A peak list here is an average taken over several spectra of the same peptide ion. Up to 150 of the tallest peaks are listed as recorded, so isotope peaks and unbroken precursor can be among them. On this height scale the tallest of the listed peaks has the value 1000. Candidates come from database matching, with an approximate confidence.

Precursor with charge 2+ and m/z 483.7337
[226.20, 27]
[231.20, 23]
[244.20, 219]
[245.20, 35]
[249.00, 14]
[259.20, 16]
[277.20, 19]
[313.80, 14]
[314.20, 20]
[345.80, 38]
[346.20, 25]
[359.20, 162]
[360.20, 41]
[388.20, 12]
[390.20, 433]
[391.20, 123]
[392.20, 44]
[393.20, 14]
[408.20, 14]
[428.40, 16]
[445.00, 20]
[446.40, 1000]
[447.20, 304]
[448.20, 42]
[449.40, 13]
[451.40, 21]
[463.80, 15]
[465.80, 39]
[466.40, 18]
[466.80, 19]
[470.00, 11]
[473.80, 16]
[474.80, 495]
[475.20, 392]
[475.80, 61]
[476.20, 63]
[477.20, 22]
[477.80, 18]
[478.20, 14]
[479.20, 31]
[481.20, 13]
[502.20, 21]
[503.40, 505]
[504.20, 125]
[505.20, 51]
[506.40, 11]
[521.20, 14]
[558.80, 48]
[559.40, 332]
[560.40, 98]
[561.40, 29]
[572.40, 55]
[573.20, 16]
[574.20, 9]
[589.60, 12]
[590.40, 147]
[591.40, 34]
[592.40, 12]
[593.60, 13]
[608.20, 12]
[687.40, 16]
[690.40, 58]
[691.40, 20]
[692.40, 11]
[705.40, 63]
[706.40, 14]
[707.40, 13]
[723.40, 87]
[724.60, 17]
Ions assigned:
y2 +PK 244.20
y3 +D 359.20
y4 +S 446.40
y5 +I 559.40
y6 +M 690.40
y6 2+ 345.80
b6 723.40
y2-H2O 226.20
b3-H2O 390.20
b5-H2O 590.40
b6-H2O 705.40
precursor-H2O 2+ 474.80
y3 13C 360.20
b3-H2O 13C 391.20
y4 13C 447.20
y5 13C 560.40
b5-H2O 13C 591.40
y6 13C 691.40
b6-H2O 13C 706.40
b6 13C 724.60
Peptide candidates:
#1 EFMISDPK [high]
Formula: C43H67N9O14S | Cleavages seen: 5 of 7 | Residues the ladder does not order: E1-F2, P7-K8

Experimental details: Source organism: Danio rerio. Fragmentation method: CID. MS2 resolution: low (0.5 m/z tolerance).